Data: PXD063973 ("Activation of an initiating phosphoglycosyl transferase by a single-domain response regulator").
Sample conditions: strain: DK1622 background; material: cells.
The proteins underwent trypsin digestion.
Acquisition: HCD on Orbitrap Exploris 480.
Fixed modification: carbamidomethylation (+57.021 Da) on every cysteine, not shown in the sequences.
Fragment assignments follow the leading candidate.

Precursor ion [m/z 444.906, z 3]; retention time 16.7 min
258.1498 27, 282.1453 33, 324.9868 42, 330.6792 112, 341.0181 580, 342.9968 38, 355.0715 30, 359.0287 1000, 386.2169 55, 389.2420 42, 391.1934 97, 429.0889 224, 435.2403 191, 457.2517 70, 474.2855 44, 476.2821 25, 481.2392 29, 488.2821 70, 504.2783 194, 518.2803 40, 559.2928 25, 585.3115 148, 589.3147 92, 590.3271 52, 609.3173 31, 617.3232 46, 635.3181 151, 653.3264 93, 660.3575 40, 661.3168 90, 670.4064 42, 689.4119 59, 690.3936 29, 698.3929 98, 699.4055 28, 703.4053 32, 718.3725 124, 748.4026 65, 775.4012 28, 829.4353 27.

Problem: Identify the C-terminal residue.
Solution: Arginine [R].

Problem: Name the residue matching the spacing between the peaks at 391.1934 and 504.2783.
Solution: The separation is 113.0849, consistent with leucine or isoleucine (L/I) at residue mass 113.0841.

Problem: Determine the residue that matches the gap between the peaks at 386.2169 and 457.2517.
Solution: The residue matching the gap of 71.0348 is alanine (A), residue mass 71.0371.

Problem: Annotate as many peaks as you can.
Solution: 391.1934 is y3 +TDR | 504.2783 is y4 +L | 635.3181 is y5 +M | 748.4026 is y6 +L | 386.2169 is b3 +RTQ | 457.2517 is b4 +A | 585.3115 is b5 +Q | 698.3929 is b6 +L | 829.4353 is b7 +M

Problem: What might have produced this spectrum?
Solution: RTQAQLMLTDR - 99%

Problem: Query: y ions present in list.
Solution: y3, y4, y5 and y6.

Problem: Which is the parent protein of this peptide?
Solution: histidine kinase (MXAN_0612, Q1DEP3), residues 471 to 481.

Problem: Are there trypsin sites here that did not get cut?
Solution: 1, C-terminal to R1.

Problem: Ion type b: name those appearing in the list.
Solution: b3, b4, b5, b6 and b7.